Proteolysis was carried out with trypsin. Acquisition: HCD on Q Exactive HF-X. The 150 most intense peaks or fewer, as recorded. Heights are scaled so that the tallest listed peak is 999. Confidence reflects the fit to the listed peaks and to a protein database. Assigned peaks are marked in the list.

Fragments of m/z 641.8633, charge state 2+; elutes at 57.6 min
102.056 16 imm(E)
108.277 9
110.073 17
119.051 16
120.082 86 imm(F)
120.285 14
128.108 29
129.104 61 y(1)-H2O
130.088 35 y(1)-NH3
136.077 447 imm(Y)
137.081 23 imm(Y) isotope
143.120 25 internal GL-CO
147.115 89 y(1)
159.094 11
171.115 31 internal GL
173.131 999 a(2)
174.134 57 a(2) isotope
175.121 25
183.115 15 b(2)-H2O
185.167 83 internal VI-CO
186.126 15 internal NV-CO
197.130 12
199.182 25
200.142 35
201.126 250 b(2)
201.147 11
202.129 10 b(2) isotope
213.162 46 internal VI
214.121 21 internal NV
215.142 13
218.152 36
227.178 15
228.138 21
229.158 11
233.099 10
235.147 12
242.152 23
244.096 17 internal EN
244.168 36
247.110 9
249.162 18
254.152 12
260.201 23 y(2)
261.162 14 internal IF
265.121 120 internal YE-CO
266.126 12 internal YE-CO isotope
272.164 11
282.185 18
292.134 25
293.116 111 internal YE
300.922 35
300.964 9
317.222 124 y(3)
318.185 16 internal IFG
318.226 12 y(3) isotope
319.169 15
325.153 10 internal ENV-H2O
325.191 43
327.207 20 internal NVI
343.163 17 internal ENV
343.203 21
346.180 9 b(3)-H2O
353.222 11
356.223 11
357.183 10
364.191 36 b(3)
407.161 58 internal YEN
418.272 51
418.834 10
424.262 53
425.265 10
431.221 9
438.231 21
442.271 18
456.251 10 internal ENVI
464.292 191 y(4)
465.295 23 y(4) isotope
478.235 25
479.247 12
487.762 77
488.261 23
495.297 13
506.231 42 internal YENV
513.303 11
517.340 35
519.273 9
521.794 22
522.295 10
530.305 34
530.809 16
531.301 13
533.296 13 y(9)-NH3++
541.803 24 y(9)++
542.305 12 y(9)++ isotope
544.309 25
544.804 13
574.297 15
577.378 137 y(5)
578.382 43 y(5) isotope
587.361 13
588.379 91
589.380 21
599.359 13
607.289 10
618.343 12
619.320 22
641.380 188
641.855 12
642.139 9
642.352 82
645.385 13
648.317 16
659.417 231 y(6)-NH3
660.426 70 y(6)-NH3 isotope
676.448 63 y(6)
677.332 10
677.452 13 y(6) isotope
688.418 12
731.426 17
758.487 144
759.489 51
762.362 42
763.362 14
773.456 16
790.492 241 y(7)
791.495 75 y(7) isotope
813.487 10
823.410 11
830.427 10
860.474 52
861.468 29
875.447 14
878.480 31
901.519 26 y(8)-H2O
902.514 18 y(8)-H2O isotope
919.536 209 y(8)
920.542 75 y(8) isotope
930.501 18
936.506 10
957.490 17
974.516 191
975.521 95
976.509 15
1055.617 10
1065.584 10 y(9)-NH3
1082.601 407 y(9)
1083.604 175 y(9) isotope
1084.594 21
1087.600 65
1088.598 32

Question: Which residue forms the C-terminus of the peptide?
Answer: Lysine [K].

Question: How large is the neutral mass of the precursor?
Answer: Take the m/z, subtract 1.00728, multiply what remains by 2, and you get 1281.712 Da.

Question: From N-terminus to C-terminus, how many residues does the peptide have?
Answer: 11 residues in total.

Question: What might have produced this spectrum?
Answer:
  SIYENVIFGLK - 0.99

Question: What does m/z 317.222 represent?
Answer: For m/z 317.222, the assignment is y(3): the last 3 residues (GLK), charge 1+.

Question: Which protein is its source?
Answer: Phosphate transport ATP-binding protein PstB (TC 3.A.1.7.1) (C122C_0464, A0ABM9V2G9, Leuconostoc gasicomitatum), residues 105 to 115; the same sequence is also encoded elsewhere (other genes: 2).

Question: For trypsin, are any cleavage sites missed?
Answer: Count: 0.